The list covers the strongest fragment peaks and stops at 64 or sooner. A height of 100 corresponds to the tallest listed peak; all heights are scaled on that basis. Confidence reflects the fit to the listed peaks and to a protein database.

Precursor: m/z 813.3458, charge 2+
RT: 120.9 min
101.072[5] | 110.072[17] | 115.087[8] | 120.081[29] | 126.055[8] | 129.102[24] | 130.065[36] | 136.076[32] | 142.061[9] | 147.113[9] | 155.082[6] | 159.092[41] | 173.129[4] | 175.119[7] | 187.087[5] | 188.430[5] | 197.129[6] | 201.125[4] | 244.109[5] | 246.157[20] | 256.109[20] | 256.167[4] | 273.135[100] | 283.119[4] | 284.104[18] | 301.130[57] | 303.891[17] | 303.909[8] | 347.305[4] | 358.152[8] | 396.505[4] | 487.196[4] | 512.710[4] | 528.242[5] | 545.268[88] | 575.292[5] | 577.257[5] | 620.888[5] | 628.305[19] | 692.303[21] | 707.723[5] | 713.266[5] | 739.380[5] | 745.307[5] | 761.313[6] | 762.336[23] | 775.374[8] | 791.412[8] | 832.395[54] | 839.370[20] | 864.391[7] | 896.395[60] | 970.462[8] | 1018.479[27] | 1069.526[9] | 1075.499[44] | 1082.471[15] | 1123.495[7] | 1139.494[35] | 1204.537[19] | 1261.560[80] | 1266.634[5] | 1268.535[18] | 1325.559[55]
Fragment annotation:
| m/z | ion |
|---|---|
| 246.157 | y2 +RA |
| 545.268 | y5 +PSD |
| 692.303 | y6 +M[+15.9949] |
| 839.370 | y7 +F |
| 896.395 | y8 +G |
| 1082.471 | y9 +W |
| 1139.494 | y10 +G |
| 1268.535 | y11 +E |
| 1325.559 | y12 +G |
| 301.130 | b2 +NW |
| 358.152 | b3 +G |
| 487.196 | b4 +E |
| 528.242 | y5-17 |
| 628.305 | y6-64 |
| 775.374 | y7-64 |
| 832.395 | y8-64 |
| 1018.479 | y9-64 |
| 1075.499 | y10-64 |
| 1204.537 | y11-64 |
| 1261.560 | y12-64 |
| 283.119 | b2-18 |
| 284.104 | b2-17 |
| 713.266 | b6-17 |
| 273.135 | a2 |
| 244.109 | int. WG |
| 120.081 | imm. F |
| 159.092 | imm. W |
First choice: NWGEGWGFM[+15.9949]PSDRA (99%)
Modified residues: oxidation on M9; Calculated monoisotopic mass: 1624.6729 Da; Precursor mass error: +2.6 ppm; Explained intensity: 71%; Neutral mass: 1624.677 Da; Stretches of unproven order: N1-W2, P10-D12, R13-A14

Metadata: The sample was prepared from Homo sapiens. Note that fragmentation was by HCD.